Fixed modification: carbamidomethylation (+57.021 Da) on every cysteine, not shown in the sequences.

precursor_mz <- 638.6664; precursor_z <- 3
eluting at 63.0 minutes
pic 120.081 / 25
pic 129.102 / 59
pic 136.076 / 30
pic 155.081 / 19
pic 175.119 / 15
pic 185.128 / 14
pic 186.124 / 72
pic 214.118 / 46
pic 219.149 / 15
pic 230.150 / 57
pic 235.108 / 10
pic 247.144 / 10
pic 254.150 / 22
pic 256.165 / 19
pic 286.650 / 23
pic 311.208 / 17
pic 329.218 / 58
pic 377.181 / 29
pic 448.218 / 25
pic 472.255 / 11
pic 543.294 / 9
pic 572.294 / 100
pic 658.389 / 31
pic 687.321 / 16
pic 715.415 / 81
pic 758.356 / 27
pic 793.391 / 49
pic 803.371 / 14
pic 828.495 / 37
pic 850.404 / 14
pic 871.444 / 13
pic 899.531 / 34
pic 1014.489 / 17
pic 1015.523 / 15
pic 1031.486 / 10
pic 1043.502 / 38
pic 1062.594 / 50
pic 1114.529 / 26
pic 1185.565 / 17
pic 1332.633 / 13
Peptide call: TKVPGVFAAGDIADPHYR [99%]
Formula: C87H132N24O25; Precursor error: -1.1 ppm; Share of listed intensity explained: 49%; Measured neutral mass: 1912.977 Da
Fragment ions: 175.119 [y1], 572.294 [y4], 286.650 [y4++], 687.321 [y5], 758.356 [y6], 871.444 [y7], 1114.529 [y10], 1185.565 [y11], 1332.633 [y12], 793.391 [y15++], 230.150 [b2], 329.218 [b3], 311.208 [b3-H2O], 155.081 [int(PG)], 185.128 [int(IA)], 219.149 [int(VF-CO)], 247.144 [int(VF)], 254.150 [int(VPG)], 472.255 [int(PGVFA)], 543.294 [int(PGVFAA)], 120.081 [F immonium], 136.076 [Y immonium]
Likely also present: NVYAIGPTATIR [z=2] - 214.118 [b2], 377.181 [b3], 448.218 [b4], 658.389 [y6], 828.495 [y8], 899.531 [y9], 1062.594 [y10]

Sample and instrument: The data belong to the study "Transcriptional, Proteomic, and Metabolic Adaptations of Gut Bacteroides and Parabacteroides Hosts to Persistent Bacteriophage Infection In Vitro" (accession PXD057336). Peptides were generated by digestion with trypsin. Setup: Orbitrap Exploris 480, HCD.